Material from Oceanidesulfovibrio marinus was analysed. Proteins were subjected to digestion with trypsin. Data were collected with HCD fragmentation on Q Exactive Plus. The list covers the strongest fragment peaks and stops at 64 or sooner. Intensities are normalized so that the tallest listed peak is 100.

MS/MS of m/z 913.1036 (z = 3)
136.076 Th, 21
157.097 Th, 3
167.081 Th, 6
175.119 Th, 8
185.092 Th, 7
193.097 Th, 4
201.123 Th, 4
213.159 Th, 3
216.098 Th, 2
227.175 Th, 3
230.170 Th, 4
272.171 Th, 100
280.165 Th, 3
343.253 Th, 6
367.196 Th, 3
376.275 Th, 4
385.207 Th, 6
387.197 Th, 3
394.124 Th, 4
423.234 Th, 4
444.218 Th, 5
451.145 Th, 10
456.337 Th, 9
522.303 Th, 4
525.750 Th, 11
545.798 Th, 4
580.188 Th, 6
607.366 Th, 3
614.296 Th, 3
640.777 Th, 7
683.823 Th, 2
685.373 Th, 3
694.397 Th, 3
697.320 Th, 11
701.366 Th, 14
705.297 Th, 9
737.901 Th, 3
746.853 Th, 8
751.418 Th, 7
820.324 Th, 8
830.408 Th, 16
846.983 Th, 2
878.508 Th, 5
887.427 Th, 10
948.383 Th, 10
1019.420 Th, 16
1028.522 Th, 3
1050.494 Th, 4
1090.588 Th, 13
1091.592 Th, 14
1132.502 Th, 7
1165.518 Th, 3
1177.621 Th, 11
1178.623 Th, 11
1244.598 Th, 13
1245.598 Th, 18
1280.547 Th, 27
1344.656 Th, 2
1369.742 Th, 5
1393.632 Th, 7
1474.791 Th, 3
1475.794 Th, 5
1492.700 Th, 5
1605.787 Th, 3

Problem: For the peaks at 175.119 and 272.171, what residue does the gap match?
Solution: The two peaks differ by 97.052; this matches proline (P), residue mass 97.053.

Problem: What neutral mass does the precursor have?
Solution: 2736.289 Da, which is the difference m/z − 1.00728 multiplied by 3.

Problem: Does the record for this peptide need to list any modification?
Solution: Yes. Modification list: a TMT 6/10/11-plex tag on the N-terminus and carbamidomethylation on C20.

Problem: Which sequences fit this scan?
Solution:
1. (tmt)-DEGGIEGYDDIVLLAQDSAC(cam)DPR | high, 99%

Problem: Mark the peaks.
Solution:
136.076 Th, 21 Imm-Y
157.097 Th, 3 ?
167.081 Th, 6 ?
175.119 Th, 8 y1
185.092 Th, 7 ?
193.097 Th, 4 ?
201.123 Th, 4 ?
213.159 Th, 3 internal IV
216.098 Th, 2 ?
227.175 Th, 3 internal LL
230.170 Th, 4 whole tag
272.171 Th, 100 y2
280.165 Th, 3 ?
343.253 Th, 6 ?
367.196 Th, 3 ?
376.275 Th, 4 ?
385.207 Th, 6 ?
387.197 Th, 3 y3
394.124 Th, 4 internal YDD
423.234 Th, 4 ?
444.218 Th, 5 ?
451.145 Th, 10 internal GYDD
456.337 Th, 9 ?
522.303 Th, 4 ?
525.750 Th, 11 ?
545.798 Th, 4 ?
580.188 Th, 6 ?
607.366 Th, 3 ?
614.296 Th, 3 y11-18^2+
640.777 Th, 7 ?
683.823 Th, 2 ?
685.373 Th, 3 ?
694.397 Th, 3 ?
697.320 Th, 11 ?
701.366 Th, 14 b5
705.297 Th, 9 y6
737.901 Th, 3 ?
746.853 Th, 8 ?
751.418 Th, 7 ?
820.324 Th, 8 y7
830.408 Th, 16 b6
846.983 Th, 2 ?
878.508 Th, 5 ?
887.427 Th, 10 b7
948.383 Th, 10 y8
1019.420 Th, 16 y9
1028.522 Th, 3 ?
1050.494 Th, 4 b8
1090.588 Th, 13 ?
1091.592 Th, 14 ?
1132.502 Th, 7 y10
1165.518 Th, 3 b9
1177.621 Th, 11 ?
1178.623 Th, 11 ?
1244.598 Th, 13 ?
1245.598 Th, 18 y11
1280.547 Th, 27 b10
1344.656 Th, 2 y12
1369.742 Th, 5 ?
1393.632 Th, 7 b11
1474.791 Th, 3 ?
1475.794 Th, 5 ?
1492.700 Th, 5 b12
1605.787 Th, 3 b13

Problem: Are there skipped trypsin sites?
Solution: None.